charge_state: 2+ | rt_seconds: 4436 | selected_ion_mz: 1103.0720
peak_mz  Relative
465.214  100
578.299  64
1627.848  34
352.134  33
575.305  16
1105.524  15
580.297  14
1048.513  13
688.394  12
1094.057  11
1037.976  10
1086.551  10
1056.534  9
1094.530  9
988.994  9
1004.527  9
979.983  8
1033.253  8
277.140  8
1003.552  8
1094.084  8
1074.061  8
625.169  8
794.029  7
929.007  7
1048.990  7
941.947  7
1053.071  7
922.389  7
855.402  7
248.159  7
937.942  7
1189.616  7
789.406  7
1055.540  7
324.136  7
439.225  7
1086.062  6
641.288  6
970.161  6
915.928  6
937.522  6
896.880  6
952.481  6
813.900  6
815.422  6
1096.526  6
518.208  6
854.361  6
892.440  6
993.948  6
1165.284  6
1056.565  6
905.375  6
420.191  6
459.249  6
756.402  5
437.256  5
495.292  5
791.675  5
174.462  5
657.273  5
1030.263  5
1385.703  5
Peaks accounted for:
248.159 → y(2)+
575.305 → y(5)+
688.394 → y(6)+
1003.552 → y(9)+
1189.616 → y(10)+
1627.848 → y(14)+
352.134 → b(2)+
465.214 → b(3)+
578.299 → b(4)+
789.406 → b(6)+
324.136 → a(2)+
1094.057 → prec-H2O++
439.225 → int(PNQV)
Peptide matches:
1. [Carbamidomethyl]-YMLLPNQVWDSIIQQATK - 0.75

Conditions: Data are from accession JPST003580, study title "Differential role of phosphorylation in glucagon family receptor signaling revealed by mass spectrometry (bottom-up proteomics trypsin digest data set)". The specimen is from Homo sapiens. The sample: strain: FreeStyle 293-F; material: cells; treatment: vehicle (DMSO); time: 10 min. Cleaved with trypsin.